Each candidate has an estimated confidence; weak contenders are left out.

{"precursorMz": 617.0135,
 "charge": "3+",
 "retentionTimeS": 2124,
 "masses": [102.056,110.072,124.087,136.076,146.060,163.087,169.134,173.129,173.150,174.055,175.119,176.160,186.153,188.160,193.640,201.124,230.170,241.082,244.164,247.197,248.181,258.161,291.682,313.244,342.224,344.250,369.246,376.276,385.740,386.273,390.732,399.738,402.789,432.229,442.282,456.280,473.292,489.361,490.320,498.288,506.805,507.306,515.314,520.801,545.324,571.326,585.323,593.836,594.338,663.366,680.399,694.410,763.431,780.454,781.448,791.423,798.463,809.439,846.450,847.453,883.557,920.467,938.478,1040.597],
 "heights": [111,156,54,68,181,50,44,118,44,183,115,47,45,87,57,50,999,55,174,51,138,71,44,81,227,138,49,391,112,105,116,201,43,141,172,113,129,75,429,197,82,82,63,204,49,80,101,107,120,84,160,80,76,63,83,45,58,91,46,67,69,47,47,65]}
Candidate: (tmt)-REPVSLEEW(kyn)NK(tmt) 0.90
Precursor mass error: +2.1 ppm; Explained intensity: 54%; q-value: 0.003; Precursor neutral mass: 1848.019 Da; Order not fixed by the main ion series: P3-S5
Fragment annotation:
376.276  y1 +K(tmt)
490.320  y2 +N
680.399  y3 +W(kyn)
809.439  y4 +E
938.478  y5 +E
386.273  b1 +(tmt)-R
193.640  b1²⁺
515.314  b2 +E
258.161  b2²⁺
798.463  b5 +PVS
399.738  b5²⁺
456.280  b6²⁺ +L
1040.597  b7 +E
520.801  b7²⁺
585.323  b8²⁺ +E
473.292  y2-NH3
663.366  y3-NH3
791.423  y4-H2O
920.467  y5-H2O
498.288  b2-NH3
694.410  b4-NH3
780.454  b5-H2O
781.448  b5-NH3
390.732  b5-H2O²⁺
102.056  E immonium
230.170  intact tag

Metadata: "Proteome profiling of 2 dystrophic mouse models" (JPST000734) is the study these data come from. The sample was taken from Mus musculus. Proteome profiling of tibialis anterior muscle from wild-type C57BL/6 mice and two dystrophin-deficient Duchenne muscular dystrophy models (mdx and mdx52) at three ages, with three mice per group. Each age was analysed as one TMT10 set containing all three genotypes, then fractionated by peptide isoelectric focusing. The sample: strain: C57BL/6 background; material: tibialis anterior muscle; health: mixed: healthy and Duchenne muscular dystrophy models; time: 16 weeks of age; multiplexed genotypes: wild type, mdx, mdx52 (3 mice each); fraction: IEF fraction 70. Digestion of the proteins employed trypsin. Run on Q Exactive, fragmented with HCD.